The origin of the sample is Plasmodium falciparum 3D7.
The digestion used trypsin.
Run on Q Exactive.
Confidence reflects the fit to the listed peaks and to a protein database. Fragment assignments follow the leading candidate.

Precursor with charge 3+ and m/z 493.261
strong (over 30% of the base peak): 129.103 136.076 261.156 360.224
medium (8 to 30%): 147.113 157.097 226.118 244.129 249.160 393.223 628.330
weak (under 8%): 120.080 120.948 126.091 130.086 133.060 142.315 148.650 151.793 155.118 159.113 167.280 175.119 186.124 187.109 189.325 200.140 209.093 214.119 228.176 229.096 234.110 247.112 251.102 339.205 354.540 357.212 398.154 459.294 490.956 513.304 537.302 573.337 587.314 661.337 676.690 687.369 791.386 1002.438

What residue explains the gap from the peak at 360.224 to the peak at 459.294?
They sit 99.070 apart, and that matches valine (V) (residue mass 99.068).

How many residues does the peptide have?
Residues: 13.

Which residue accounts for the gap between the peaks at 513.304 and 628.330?
Peak-to-peak difference 115.026; matches aspartate (D), residue mass 115.027.

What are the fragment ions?
129.103,a2
136.076,imm(Y)
360.224,y3
261.156,y2
244.129,a3
147.113,y1
628.330,b6
157.097,b2
214.119,internal NV
357.212,internal DKL
130.086,y1-NH3
459.294,y4
513.304,b5
573.337,y5
661.337,y11(2+)
186.124,internal NV-CO

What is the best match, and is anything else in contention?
{"GVDKLDYNNVVNK": "99%"}